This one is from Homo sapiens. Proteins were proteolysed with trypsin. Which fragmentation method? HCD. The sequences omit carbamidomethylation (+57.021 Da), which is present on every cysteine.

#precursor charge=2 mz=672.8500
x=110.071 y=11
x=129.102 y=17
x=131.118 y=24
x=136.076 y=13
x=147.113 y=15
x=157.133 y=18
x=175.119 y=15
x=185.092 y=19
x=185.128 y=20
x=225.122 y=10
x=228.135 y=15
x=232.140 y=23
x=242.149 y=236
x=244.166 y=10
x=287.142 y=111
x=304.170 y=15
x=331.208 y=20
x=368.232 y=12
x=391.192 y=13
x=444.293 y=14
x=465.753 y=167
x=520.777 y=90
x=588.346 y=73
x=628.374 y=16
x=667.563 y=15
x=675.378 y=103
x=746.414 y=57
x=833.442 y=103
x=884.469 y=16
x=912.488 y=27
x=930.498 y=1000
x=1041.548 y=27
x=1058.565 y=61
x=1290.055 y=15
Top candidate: (ac)-MIQPSASGSLVGR, probability 0.99
Elemental formula: C56H97N17O19S
Monoisotopic mass: 1343.6867 Da
Taxon: Homo sapiens
Neutral mass: 1343.685 Da
Order not fixed by the main ion series: M1-I2, G8-S9
Peak annotations: 175.119: y1, 232.140: y2, 331.208: y3, 444.293: y4, 588.346: y6, 675.378: y7, 746.414: y8, 833.442: y9, 930.498: y10, 465.753: y10(2+), 1058.565: y11, 287.142: b2, 912.488: y10-18, 520.777: y11-18(2+), 185.092: internal-PS, 242.149: internal-IQ